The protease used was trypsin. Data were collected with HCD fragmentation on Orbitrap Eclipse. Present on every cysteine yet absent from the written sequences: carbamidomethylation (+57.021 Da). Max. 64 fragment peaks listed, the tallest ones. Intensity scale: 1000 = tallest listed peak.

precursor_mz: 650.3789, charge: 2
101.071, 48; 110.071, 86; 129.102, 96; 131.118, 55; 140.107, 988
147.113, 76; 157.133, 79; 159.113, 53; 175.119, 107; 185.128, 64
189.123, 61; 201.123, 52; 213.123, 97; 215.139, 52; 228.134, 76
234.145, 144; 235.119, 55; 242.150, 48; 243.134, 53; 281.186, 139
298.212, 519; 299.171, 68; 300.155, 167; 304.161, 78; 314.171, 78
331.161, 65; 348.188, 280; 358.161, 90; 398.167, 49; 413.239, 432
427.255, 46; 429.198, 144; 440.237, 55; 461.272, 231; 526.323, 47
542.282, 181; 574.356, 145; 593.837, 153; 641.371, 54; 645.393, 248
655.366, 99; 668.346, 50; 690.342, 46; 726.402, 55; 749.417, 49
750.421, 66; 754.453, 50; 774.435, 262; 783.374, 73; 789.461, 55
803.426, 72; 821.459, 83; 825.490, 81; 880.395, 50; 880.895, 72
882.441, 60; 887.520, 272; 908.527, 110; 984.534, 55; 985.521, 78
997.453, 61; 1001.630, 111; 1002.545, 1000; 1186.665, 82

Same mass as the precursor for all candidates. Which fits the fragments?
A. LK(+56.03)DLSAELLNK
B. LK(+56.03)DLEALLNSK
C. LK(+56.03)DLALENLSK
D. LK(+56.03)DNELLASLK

B fits best. b and y ions matched to peaks: 9 for A, 16 for B, 11 for C and 7 for D.

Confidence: strong
Peaks accounted for: 129.102 is y1-H2O+, 147.113 is y1+, 157.133 is int. AL-CO, 185.128 is int. AL, 215.139 is int. LE-CO, 228.134 is int. LN, 234.145 is y2+, 243.134 is int. LE, 281.186 is b2-NH3+, 298.212 is b2+, 300.155 is int. K(+56.03)D, 314.171 is int. LEA, 331.161 is y3-NH3+, 348.188 is y3+, 358.161 is int. DLE, 413.239 is b3+, 427.255 is int. LEAL, 429.198 is int. DLEA, 461.272 is y4+, 526.323 is b4+, 542.282 is int. K(+56.03)DLE, 574.356 is y5+, 593.837 is y10++, 641.371 is precursor-H2O++, 645.393 is y6+, 655.366 is b5+, 726.402 is b6+, 774.435 is y7+, 887.520 is y8+, 984.534 is y9-H2O+, 985.521 is y9-NH3+, 1002.545 is y9+, 1186.665 is y10+